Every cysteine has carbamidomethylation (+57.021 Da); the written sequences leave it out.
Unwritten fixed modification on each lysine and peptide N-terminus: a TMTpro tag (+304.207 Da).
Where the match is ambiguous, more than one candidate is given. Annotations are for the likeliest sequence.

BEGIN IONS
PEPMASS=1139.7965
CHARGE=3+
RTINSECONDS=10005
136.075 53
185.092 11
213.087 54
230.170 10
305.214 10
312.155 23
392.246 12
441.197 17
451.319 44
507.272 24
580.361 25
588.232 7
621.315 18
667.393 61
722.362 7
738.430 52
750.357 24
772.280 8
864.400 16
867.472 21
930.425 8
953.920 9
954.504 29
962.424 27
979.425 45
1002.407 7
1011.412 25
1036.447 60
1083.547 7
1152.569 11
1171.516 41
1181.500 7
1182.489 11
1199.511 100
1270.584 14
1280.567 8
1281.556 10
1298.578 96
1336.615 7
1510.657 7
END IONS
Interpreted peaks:
  451.32 y1
  580.36 y2
  667.39 y3
  738.43 y4
  867.47 y5
  954.50 y6
  1083.55 y7
  392.25 b1
  507.27 b2
  621.32 b3
  750.36 b4
  864.40 b5
  979.43 b6
  1036.45 b7
  1199.51 b8
  1298.58 b9
  1510.66 b11
  1152.57 y8-H3PO4
  1011.41 y15-H3PO4^2
  1181.50 b8-H2O
  1182.49 b8-NH3
  1280.57 b9-H2O
  1281.56 b9-NH3
  722.36 a4
  1171.52 a8
  1270.58 a9
  185.09 internal PD-CO
  213.09 internal PD
  312.16 internal VPD
  441.20 internal PDVE
  588.23 internal PDVEM[+15.9949]
  136.08 immonium Y
  305.21 cleaved tag
Possible sequences:
* SDNENDGYVPDVEM[+15.9949]S[+79.9663]DS[+79.9663]ESEASEK (0.99)
Mods: oxidation on M14, phosphorylation on S15 and phosphorylation on S17
Molecular formula: C120[13C]14H209N29[15N]4O64P2S
Calculated monoisotopic mass: 3416.3661 Da
Precursor mass error: +0.5 ppm
Bond coverage: 17 of 23
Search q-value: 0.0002
Precursor neutral mass: 3416.368 Da

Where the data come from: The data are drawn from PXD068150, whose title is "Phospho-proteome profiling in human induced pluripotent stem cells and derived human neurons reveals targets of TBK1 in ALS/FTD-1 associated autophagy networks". The sample originates from Homo sapiens. Sample conditions: method: TMTpro 18-plex, Orbitrap HCD MS2. Proteolytic enzyme: trypsin. The peptide ions were fragmented by HCD.